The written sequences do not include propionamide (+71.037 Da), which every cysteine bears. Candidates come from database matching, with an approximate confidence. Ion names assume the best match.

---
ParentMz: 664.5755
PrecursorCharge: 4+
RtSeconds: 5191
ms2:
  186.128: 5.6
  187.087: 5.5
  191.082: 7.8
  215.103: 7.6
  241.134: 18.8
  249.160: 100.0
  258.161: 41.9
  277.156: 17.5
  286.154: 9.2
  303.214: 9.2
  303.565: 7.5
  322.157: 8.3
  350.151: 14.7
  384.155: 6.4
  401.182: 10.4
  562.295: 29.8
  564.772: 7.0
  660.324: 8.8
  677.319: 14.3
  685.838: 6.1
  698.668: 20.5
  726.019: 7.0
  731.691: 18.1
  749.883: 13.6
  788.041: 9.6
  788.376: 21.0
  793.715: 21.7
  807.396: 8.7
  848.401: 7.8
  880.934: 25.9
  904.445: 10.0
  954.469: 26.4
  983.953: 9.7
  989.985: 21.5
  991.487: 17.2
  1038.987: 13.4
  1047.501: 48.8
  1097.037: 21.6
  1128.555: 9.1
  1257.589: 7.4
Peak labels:
- a2, 249.160
- b17^2+, 1047.501
- internal WV-28, 258.161
- b4, 562.295
- y16^2+, 954.469
- y15^2+, 880.934
- y20^3+, 793.715
- y19^2+, 1097.037
- b16^2+, 989.985
- b17^3+, 698.668
- y19^3+, 731.691
- b2, 277.156
- y9, 991.487
- internal YW, 350.151
- b5, 677.319
- y13^2+, 749.883
- b17-17^2+, 1038.987
- internal WVD, 401.182
- y8, 904.445
- internal WV, 286.154
- y2, 303.214
- y10, 1128.555
- b16^3+, 660.324
- y14^2+, 807.396
- internal YW-28, 322.157
- internal VD, 215.103
- y11, 1257.589
- y10^2+, 564.772
- y12^2+, 685.838
Possible sequences:
* LYWVDAFFDKIEHSNLDGSDRK (99%)
Modifications: none
Molecular formula: C121H175N31O37
Share of listed intensity explained: 84%
Cleavages seen: 16 of 21
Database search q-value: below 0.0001
Source protein: Low-density lipoprotein receptor-related protein 2 (LRP2, F1N6H1)
Protein positions: 885-906
Protein's organism: Bos taurus
Observed mass: 2654.273 Da

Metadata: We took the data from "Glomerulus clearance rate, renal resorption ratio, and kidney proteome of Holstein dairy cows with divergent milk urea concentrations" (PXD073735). The sample under study is from Bos taurus. The study asks why Holstein dairy cows with high milk urea concentrations have lower renal clearance of urea, uric acid and creatinine. It compares renal clearance and the kidney cortex and medulla proteome of 9 high-milk-urea cows with 9 low-milk-urea cows kept on the same diet. Experimental condition: strain: German Holstein; material: kidney cortex and medulla; medium: total mixed ration, 15% crude protein. Digested with trypsin. Source instrument: Q Exactive HF.